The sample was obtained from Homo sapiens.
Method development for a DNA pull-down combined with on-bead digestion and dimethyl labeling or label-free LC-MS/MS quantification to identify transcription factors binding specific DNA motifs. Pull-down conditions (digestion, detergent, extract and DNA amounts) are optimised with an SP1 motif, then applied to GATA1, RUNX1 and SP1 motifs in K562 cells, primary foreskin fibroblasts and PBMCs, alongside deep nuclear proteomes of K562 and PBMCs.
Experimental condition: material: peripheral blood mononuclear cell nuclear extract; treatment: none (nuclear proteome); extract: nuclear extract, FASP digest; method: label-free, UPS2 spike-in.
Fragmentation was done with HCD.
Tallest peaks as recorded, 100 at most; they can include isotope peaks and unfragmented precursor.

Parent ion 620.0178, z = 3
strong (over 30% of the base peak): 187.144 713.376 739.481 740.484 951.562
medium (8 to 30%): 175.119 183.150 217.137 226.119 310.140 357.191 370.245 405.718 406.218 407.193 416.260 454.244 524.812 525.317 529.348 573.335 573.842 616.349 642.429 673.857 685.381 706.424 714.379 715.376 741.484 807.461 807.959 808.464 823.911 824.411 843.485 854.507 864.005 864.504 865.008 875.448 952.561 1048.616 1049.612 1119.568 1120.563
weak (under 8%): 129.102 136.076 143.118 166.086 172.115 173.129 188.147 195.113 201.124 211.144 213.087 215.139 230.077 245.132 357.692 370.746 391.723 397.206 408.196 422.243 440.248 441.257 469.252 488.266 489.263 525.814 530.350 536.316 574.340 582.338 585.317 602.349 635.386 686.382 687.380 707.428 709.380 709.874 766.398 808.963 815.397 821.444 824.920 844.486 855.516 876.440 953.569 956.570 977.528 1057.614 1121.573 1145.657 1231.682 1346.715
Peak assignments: y1 175.119, y3 416.260, y4 529.348, y5 642.429, y6 739.481, y6^2 370.245, y7 854.507, y8 951.562, y9 1048.616, y9^2 524.812, y10 1145.657, y10^2 573.335, y14^2 807.461, y15^2 864.005, b2 245.132, b4 488.266, b5 585.317, b6 713.376, b6^2 357.191, b7^2 405.718, b8^2 454.244, b10 1119.568, b7-NH3^2 397.206, a2 217.137, a6 685.381, internal LS-CO 173.129, internal PL-CO 183.150, internal PP 195.113, internal LS 201.124, internal PL 211.144, internal PD 213.087, internal PQ 226.119, internal PPD 310.140, internal PPPD 407.193, internal SRPQ 469.252, b6^2 13C 357.692, y6^2 13C 370.746, b7^2 13C 406.218, internal PPPD 13C 408.196, y9^2 13C 525.317, y9^2 13C2 525.814, y4 13C 530.350, y10^2 13C 573.842, y10^2 13C2 574.340, a6 13C 686.382, a6 13C2 687.380, b6 13C 714.379, b6 13C2 715.376, y6 13C 740.484, y6 13C2 741.484, y14^2 13C 807.959, y14^2 13C2 808.464, y14^2 13C3 808.963, y7 13C 855.516, y15^2 13C 864.504, y15^2 13C2 865.008, y8 13C 952.561, y8 13C2 953.569, y9 13C 1049.612, b10 13C 1120.563, b10 13C2 1121.573
Putative peptide: MLSRPQPPPDPLLLQR (firm)
Mods: none
Molecular formula: C83H140N24O22S
Theoretical neutral mass: 1857.0295 Da
Matched intensity: 75%
Cleavages seen: 13 of 15
Source protein: Fermitin family homolog 3 (FERMT3, Q86UX7)
Order not fixed by the main ion series: S3-R4, L14-Q15